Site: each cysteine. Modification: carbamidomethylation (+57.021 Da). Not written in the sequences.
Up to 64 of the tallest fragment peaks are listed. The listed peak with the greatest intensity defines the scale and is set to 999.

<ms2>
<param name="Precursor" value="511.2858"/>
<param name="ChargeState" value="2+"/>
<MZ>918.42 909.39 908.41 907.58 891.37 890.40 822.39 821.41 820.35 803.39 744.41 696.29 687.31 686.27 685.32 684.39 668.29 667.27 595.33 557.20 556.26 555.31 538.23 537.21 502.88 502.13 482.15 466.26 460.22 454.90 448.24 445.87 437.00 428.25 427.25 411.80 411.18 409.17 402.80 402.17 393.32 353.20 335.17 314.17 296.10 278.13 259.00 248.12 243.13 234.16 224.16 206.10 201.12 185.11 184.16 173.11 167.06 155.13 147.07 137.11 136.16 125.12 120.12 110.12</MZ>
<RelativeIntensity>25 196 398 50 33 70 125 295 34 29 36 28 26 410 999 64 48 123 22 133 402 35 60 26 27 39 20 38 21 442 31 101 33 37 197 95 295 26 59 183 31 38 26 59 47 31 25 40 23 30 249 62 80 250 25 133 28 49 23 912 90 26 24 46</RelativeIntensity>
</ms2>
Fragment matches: y1-H2O at 167.06 | a2 at 173.11 | y1 at 185.11 | b2 at 201.12 | y2-H2O at 296.10 | y2 at 314.17 | y6-H2O 2+ at 402.17 | y3-H2O at 409.17 | y6 2+ at 411.18 | y3 at 427.25 | y3 M+1 at 428.25 | y7-H2O 2+ at 445.87 | b4-H2O at 448.24 | y7 2+ at 454.90 | b4 at 466.26 | y4-H2O at 538.23 | y4 at 556.26 | y4 M+1 at 557.20 | b5 at 595.33 | y5-H2O at 667.27 | y5 at 685.32 | y5 M+1 at 686.27 | y6-H2O at 803.39 | b7-NH3 at 820.35 | y6 at 821.41 | y6 M+1 at 822.39 | y7-H2O at 890.40 | y7 at 908.41 | y7 M+1 at 909.39
Peptide matches:
1. LSK[Label:13C(6)15N(2)]EEIER[Label:13C(6)15N(4)] | 99%
Chemical formula: C30[13C]12H74N6[15N]6O16; Cleavages seen: 7 of 7; Observed mass: 1020.557 Da

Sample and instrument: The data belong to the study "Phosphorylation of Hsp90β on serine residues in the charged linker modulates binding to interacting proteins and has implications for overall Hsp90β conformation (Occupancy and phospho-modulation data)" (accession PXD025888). The sample was taken from Homo sapiens. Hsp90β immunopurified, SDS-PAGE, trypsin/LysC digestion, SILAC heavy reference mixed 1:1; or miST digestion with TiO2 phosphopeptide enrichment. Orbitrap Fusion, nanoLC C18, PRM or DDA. Which instrument? Orbitrap Fusion. Low-resolution MS/MS; allow 0.5 m/z on fragment masses.